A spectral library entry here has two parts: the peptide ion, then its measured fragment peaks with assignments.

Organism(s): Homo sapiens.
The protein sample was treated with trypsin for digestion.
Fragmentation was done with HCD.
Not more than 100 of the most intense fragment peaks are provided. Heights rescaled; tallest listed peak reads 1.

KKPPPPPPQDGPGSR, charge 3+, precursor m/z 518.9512
126.055|0.050
129.102|0.113 b2 2+
149.045|0.193
167.055|0.055
167.118|0.011 PP-CO internal
181.133|0.058
195.113|0.073 PP internal
217.642|0.013 b4-NH3 2+
221.084|0.048
222.160|0.028
223.063|0.038
225.043|0.022
226.155|0.025 b4 2+
239.095|0.049
252.170|0.041
254.149|0.036
257.197|0.024 b2
260.684|0.038
266.168|0.112 b5-NH3 2+
274.682|0.158 b5 2+
278.187|0.038
281.051|0.393
282.051|0.051
283.030|0.036
299.061|1.000
300.696|0.013
314.694|0.081 b6-NH3 2+
319.214|0.010
323.208|0.199 b6 2+
326.964|0.025
341.019|0.042
344.938|0.010
344.976|0.180
351.202|0.071
354.250|0.037 b3
359.028|0.119
363.222|0.032 b7-NH3 2+
371.735|0.074 b7 2+
375.238|0.049
389.219|0.011 PPPP internal
407.198|0.027 y8 2+
415.037|0.203
416.224|0.025 y4
420.260|0.036 b8 2+
434.279|0.011 b4-NH3
448.256|0.032
451.300|0.050 b4
455.722|0.123 y9 2+
472.292|0.033
473.247|0.258 y5
504.248|0.063 y10 2+
535.252|0.011 PPPQD internal
545.304|0.011
548.357|0.047 b5
552.774|0.068 y11 2+
569.343|0.011
588.272|0.076 y6
601.303|0.023 y12 2+
632.303|0.028 PPPPQD internal
645.407|0.022 b6
649.832|0.021 y13 2+
699.307|0.030 y7-NH3
716.334|0.049 y7
813.385|0.272 y8
910.435|0.140 y9
1007.492|0.037 y10
1104.537|0.023 y11
P(correct): 99%

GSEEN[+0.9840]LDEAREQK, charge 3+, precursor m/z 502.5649
101.007|0.051
102.056|0.536 imm E
106.050|0.055
114.055|0.231
117.066|0.349 a2
119.843|0.046
120.082|0.058
127.050|0.189 b2-H2O
128.071|0.065
129.067|0.058
129.103|0.500 y1-H2O
130.050|0.179
130.086|0.077 y1-NH3
133.061|0.071
136.076|0.078
142.051|0.216
145.061|0.309 b2
147.113|0.344 y1
171.077|0.067
180.136|0.053
185.165|0.846
189.086|0.064
199.072|0.205
201.124|0.214
204.134|0.209
206.322|0.063
213.089|0.057
213.161|0.460
215.138|0.067
216.099|0.081
217.082|0.201
227.067|0.062
228.099|0.064
229.120|0.052
231.098|0.076
239.044|0.057
241.083|0.241
245.078|0.087
256.093|0.109 b3-H2O
257.162|0.090 y2-H2O
258.145|0.208 y2-NH3
259.092|0.104
275.172|0.074 y2
276.157|0.079
299.062|0.273
299.650|0.056
309.658|0.072
312.154|0.072
315.167|0.118
356.109|0.069
356.149|0.063
359.029|0.066
369.998|0.055
380.702|0.080 y6 2+
415.040|0.095
438.214|0.375 y7 2+
448.202|0.109
468.867|0.077
486.879|0.452
494.759|0.401 y8 2+
496.895|0.075
552.270|0.826 y9 2+
563.231|0.201
607.791|0.387 y10-H2O 2+
608.285|0.117 y10-NH3 2+
616.794|0.521 y10 2+
631.353|0.104 y5
663.299|0.198
672.311|0.389 y11-H2O 2+
672.804|0.258 y11-NH3 2+
681.310|0.277 y11 2+
692.271|0.305
760.390|0.107 y6
791.345|1.000
792.338|0.274
875.419|0.261 y7
904.417|0.216
905.442|0.097
958.430|0.076
996.154|0.065
P(correct): 99%

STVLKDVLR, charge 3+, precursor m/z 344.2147
115.088|0.017
116.072|0.361
127.124|0.013
128.108|0.017
129.103|0.541
138.092|0.014
143.082|0.259
155.119|0.037
156.114|0.035
158.093|0.043 y1-NH3
161.093|0.179 a2
171.077|0.048 b2-H2O
173.129|0.223 TV-CO internal
175.120|0.304 y1
183.114|0.085 TV-H2O internal
185.166|0.274 VL-CO internal
187.109|0.058 DV-CO internal
189.088|0.107 b2
197.166|0.023
199.109|0.013
201.124|0.069 TV internal
211.109|0.019
213.161|0.052 VL internal
215.104|0.043 DV internal
224.141|0.014
225.124|0.015
225.161|0.011
226.120|0.031
227.104|0.013
228.172|0.010
242.151|0.036
242.187|0.067 LK internal
244.130|0.023 KD internal
253.167|0.011
270.146|0.071 b3-H2O
271.178|0.090 y2-NH3
272.125|0.010
288.204|0.198 y2
307.188|0.101 y5-NH3 2+
315.702|0.139 y5 2+
325.189|0.011
328.189|0.012 DVL internal
339.204|0.012
357.215|0.037 LKD internal
363.733|0.010 y6-NH3 2+
370.246|0.015 y3-NH3
372.244|0.138 y6 2+
387.273|0.551 y3
421.778|0.060 y7 2+
428.287|0.023
456.284|0.047 VLKD internal
472.302|0.022 y8 2+
477.295|0.017
484.287|0.020 y4-H2O
485.274|0.051 y4-NH3
502.301|1.000 y4
512.284|0.015
570.366|0.013
596.345|0.012
612.388|0.017 y5-H2O
613.372|0.047 y5-NH3
630.396|0.730 y5
640.381|0.013
641.368|0.010
726.460|0.020 y6-NH3
743.481|0.307 y6
753.466|0.019
P(correct): 99%

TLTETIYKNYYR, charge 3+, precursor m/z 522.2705
110.980|0.062
115.487|0.026
120.080|0.032
129.102|0.083
133.566|0.033
134.483|0.030
136.076|0.067 imm Y
142.123|0.041
143.118|0.046
149.045|0.224
150.045|0.059
151.042|0.071
167.055|0.040
168.328|0.032
175.118|0.071 y1
187.144|1.000 a2
203.102|0.064
215.139|0.097 b2
223.063|0.088
225.041|0.045
231.097|0.068
239.094|0.044
271.532|0.040
272.969|0.107
281.051|0.091
282.051|0.185
283.048|0.351
299.059|0.377
300.062|0.520
301.060|0.704
302.059|0.474
303.054|0.087
314.133|0.078 TET-H2O internal
325.779|0.046
332.144|0.074 TET internal
346.973|0.165
362.026|0.054
417.032|0.097
453.728|0.053 y6 2+
501.244|0.056 y3
556.956|0.064
560.793|0.058 y8 2+
561.290|0.060 y8 2+ isotope
615.292|0.364 y4
666.838|0.063 y10-H2O 2+
675.838|0.230 y10 2+
743.379|0.177 y5
745.369|0.055
906.448|0.280 y6
951.843|0.054
961.105|0.057
1000.474|0.054
P(correct): 99%